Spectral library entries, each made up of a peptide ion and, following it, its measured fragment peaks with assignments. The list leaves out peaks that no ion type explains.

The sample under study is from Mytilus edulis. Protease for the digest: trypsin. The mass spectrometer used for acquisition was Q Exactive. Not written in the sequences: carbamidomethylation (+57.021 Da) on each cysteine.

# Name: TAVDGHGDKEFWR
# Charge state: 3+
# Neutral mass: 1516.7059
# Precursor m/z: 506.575
110.071 : 0.92 <immonium H>
120.080 : 0.10 <immonium F>
145.097 : 1.00 <a2>
159.091 : 0.06 <immonium W>
167.092 : 0.14 <internal GH-CO>
173.092 : 0.37 <b2>
175.118 : 0.28 <y1>
195.087 : 0.16 <internal GH>
244.165 : 0.20 <a3>
258.143 : 0.07 <internal KE>
310.113 : 0.16 <internal DGH>
361.196 : 0.08 <y2>
508.266 : 0.22 <y3>
537.758 : 0.41 <y8 2+>
566.268 : 0.33 <y9 2+>
614.778 : 0.14 <y10-H2O 2+>
615.275 : 0.16 <y10-H2O 2+ isotope>
623.782 : 0.43 <y10 2+>
637.307 : 0.14 <y4>
664.310 : 0.13 <y11-H2O 2+>
673.313 : 0.37 <y11 2+>
708.831 : 0.14 <y12 2+>
765.402 : 0.42 <y5>
880.427 : 0.16 <y6>
920.426 : 0.08 <y7-NH3>
937.449 : 0.78 <y7>
Est. probability: 0.99

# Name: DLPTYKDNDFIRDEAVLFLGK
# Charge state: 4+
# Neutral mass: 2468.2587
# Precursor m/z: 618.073
186.123 : 0.06 <y2-H2O>
201.123 : 1.00 <a2>
204.134 : 0.50 <y2>
229.118 : 0.07 <b2>
317.218 : 0.23 <y3>
464.288 : 0.28 <y4>
577.373 : 0.12 <y5>
627.336 : 0.11 <y16 3+>
704.401 : 0.07 <y12 2+>
833.398 : 0.33 <b7>
876.447 : 0.20 <y15 2+>
876.951 : 0.28 <y15 2+ isotope>
940.493 : 0.13 <y16 2+>
1022.039 : 0.06 <y17 2+>
1072.553 : 0.06 <y18 2+>
Est. probability: 0.99

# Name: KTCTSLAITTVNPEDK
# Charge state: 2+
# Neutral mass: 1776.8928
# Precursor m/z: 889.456
129.102 : 0.42 <y1-H2O>
130.086 : 0.07 <y1-NH3>
147.112 : 0.19 <y1>
199.108 : 0.04 <internal PE-CO>
212.138 : 0.05 <b2-H2O>
227.102 : 0.07 <internal PE>
234.090 : 0.04 <internal TC-CO>
244.130 : 0.04 <y2-H2O>
262.085 : 0.18 <internal TC>
262.139 : 0.38 <y2>
342.128 : 0.19 <internal PED>
373.169 : 0.07 <y3-H2O>
391.181 : 0.06 <y3>
456.171 : 0.05 <internal NPED>
470.226 : 0.08 <y4-H2O>
488.234 : 1.00 <y4>
585.254 : 0.07 <y5-NH3>
602.275 : 0.56 <y5>
691.344 : 0.18 <b6>
701.344 : 0.16 <y6>
744.365 : 0.07 <b7-H2O>
762.389 : 0.25 <b7>
802.389 : 0.20 <y7>
875.469 : 0.29 <b8>
880.440 : 0.19 <precursor-H2O 2+>
880.928 : 0.07 <precursor-NH3 2+>
903.441 : 0.50 <y8>
976.513 : 0.15 <b9>
1016.529 : 0.37 <y9>
1077.560 : 0.15 <b10>
1087.557 : 0.36 <y10>
1158.618 : 0.14 <b11-H2O>
1176.623 : 0.16 <b11>
1200.642 : 0.14 <y11>
1273.627 : 0.04 <b12-NH3>
1287.676 : 0.23 <y12>
1290.675 : 0.19 <b12>
1388.722 : 0.15 <y13>
1548.755 : 0.22 <y14>
1649.813 : 0.13 <y15>
Est. probability: 0.99

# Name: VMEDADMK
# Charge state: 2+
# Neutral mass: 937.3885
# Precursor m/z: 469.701
72.081 : 1.00 <immonium V>
84.045 : 0.10 <immonium E-H2O>
84.081 : 0.31 <immonium K-NH3>
102.055 : 0.06 <immonium E>
104.053 : 0.32 <immonium M>
129.102 : 0.43 <y1-H2O>
130.086 : 0.13 <y1-NH3>
147.112 : 0.31 <y1>
187.070 : 0.04 <internal DA>
203.120 : 0.63 <a2>
231.115 : 0.10 <b2>
233.094 : 0.07 <internal ME-CO>
245.076 : 0.05 <internal ED>
260.141 : 0.04 <y2-H2O>
261.090 : 0.08 <internal ME>
278.152 : 0.43 <y2>
298.102 : 0.04 <internal EDA-H2O>
302.098 : 0.07 <internal DAD>
316.111 : 0.03 <internal EDA>
376.115 : 0.06 <internal MED>
393.180 : 0.08 <y3>
431.141 : 0.10 <internal EDAD>
464.215 : 0.13 <y4>
579.241 : 0.15 <y5>
690.274 : 0.08 <y6-H2O>
708.284 : 0.27 <y6>
839.324 : 0.19 <y7>
Est. probability: 0.99

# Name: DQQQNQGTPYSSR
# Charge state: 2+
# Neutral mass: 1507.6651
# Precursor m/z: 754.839
175.118 : 0.13 <y1>
227.064 : 0.07 <b2-NH3>
244.091 : 0.16 <b2>
257.125 : 0.09 <internal QQ>
349.179 : 0.09 <y3>
372.149 : 0.15 <b3>
609.296 : 1.00 <y5>
624.289 : 0.10 <y11-H2O 2+>
710.337 : 0.10 <y6>
767.368 : 0.71 <y7>
878.385 : 0.12 <y8-NH3>
895.422 : 0.27 <y8>
1009.462 : 0.61 <y9>
1137.517 : 0.15 <y10>
1265.576 : 0.15 <y11>
Est. probability: 0.99

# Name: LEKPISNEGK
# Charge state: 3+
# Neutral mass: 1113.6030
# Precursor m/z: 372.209
84.045 : 0.03 <immonium E-H2O>
84.081 : 0.45 <immonium K-NH3>
86.097 : 1.00 <immonium L/I>
87.056 : 0.02 <immonium N>
102.055 : 0.06 <immonium E>
129.102 : 0.98 <y1-H2O>
130.086 : 0.05 <y1-NH3>
147.112 : 0.06 <y1>
183.149 : 0.24 <internal PI-CO>
186.123 : 0.04 <y2-H2O>
202.082 : 0.05 <internal SN>
204.134 : 0.20 <y2>
211.144 : 0.05 <internal PI>
215.139 : 0.11 <a2>
240.134 : 0.26 <internal EK-H2O>
243.133 : 0.03 <b2>
244.092 : 0.02 <internal NE>
258.145 : 0.02 <internal EK>
298.175 : 0.03 <internal PIS>
315.165 : 0.13 <y3-H2O>
331.125 : 0.02 <internal SNE>
333.176 : 0.06 <y3>
339.239 : 0.01 <internal KPI>
355.197 : 0.01 <internal EKP>
412.220 : 0.02 <internal PISN>
428.230 : 0.02 <y8-NH3 2+>
430.191 : 0.04 <y4-NH3>
436.742 : 0.02 <y8 2+>
440.288 : 0.07 <a4>
447.220 : 0.07 <y4>
468.284 : 0.02 <b4>
516.240 : 0.02 <y5-H2O>
517.222 : 0.04 <y5-NH3>
534.251 : 0.31 <y5>
541.260 : 0.07 <internal PISNE>
647.333 : 0.10 <y6>
726.374 : 0.05 <y7-H2O>
727.365 : 0.06 <y7-NH3>
744.387 : 0.42 <y7>
Est. probability: 0.99